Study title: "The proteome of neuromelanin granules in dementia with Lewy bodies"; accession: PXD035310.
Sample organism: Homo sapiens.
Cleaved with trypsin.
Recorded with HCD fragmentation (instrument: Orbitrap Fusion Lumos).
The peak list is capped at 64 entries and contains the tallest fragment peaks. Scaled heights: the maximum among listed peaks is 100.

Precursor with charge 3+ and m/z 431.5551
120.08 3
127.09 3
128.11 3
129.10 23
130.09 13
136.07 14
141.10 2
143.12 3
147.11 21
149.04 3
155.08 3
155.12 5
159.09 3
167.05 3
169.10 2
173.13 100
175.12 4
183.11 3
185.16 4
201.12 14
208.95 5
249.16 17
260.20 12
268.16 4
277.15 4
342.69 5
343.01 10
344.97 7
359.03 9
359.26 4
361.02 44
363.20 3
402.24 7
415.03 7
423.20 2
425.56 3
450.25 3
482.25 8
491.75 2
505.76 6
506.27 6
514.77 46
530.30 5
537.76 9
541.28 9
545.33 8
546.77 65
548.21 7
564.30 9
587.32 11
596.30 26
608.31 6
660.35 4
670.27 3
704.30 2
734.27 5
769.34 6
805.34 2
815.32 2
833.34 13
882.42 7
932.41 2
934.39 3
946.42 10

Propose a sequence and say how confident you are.
TVEM(ox)RDGEVIK
Match confidence: 99%

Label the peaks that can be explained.
ion	m/z
y1 +K	147.11
y2 +I	260.20
y3 +V	359.26
y5 +GE	545.33
y6 +D	660.35
y8(2+) +M(ox)R	482.25
y9(2+) +E	546.77
y10(2+) +V	596.30
b2 +TV	201.12
b7	805.34
b8 +E	934.39
y1-H2O	129.10
y1-NH3	130.09
y8-CH4SO(2+)	450.25
y9-CH4SO(2+)	514.77
y9-H2O(2+)	537.76
y10-CH4SO(2+)	564.30
b2-H2O	183.11
a2	173.13
int. EM(ox)RD	548.21

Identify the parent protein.
Glial fibrillary acidic protein (GFAP, P14136), residues 412 to 422.

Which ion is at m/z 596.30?
The ion at m/z 596.30 is y10(2+), corresponding to the last 10 residues (VEMRDGEVIK), charge 2+.

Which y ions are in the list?
y1, y2, y3, y5, y6, y8, y9 and y10.